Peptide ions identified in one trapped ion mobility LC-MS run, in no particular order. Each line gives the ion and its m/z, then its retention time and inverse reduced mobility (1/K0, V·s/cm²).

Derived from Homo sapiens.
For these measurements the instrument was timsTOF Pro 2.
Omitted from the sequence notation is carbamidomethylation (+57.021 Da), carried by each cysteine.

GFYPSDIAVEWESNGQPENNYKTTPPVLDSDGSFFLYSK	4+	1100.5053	45.3	1.115